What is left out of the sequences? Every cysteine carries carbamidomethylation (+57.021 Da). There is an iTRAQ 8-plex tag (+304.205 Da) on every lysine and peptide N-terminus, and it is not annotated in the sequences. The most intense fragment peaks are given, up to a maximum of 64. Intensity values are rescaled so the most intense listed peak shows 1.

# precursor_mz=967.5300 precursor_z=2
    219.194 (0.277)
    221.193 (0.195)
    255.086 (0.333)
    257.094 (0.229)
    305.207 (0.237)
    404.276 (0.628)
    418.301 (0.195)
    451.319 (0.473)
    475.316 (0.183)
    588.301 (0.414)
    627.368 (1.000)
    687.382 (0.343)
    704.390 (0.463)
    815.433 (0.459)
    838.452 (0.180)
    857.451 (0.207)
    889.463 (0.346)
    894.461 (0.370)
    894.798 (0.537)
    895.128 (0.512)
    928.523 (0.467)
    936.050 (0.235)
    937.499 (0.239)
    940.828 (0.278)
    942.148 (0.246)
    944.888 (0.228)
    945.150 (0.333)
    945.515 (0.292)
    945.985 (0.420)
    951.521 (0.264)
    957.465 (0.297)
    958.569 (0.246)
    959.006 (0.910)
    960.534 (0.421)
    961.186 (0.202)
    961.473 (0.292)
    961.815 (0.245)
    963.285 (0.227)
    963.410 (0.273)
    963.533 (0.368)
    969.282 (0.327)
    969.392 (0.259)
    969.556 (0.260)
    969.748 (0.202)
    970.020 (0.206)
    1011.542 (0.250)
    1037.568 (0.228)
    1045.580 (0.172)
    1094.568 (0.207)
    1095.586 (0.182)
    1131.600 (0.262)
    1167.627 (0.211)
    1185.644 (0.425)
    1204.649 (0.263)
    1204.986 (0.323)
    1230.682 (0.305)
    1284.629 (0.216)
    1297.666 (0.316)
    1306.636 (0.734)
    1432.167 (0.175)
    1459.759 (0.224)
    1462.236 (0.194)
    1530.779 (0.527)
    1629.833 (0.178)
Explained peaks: 889.46 y8, 1131.60 y10 +LE, 1230.68 y11 +V, 1459.76 y13 +ND, 1530.78 y14 +A, 404.28 b1 +V, 475.32 b2 +A, 704.39 b4 +ND, 1045.58 b7 +VLE, 959.01 precursor-NH3++
Sequence: VANDVLEATEQIATR, 90%
Elemental formula: C75[13C]7H140N23[15N]O29
Precursor error: +1.6 ppm
Matched intensity: 19%
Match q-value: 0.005
Protein: Uncharacterized protein (PTTT1_LOCUS2786, A0A8J9X0B3)
Protein's organism: Phaeodactylum tricornutum
Precursor neutral mass: 1933.045 Da

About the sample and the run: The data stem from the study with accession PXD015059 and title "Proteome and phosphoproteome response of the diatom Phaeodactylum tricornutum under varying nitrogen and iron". organism=Phaeodactylum tricornutum. Experimental condition: material: cells. Proteins were cut into peptides with trypsin. Acquisition was done on LTQ Orbitrap Velos.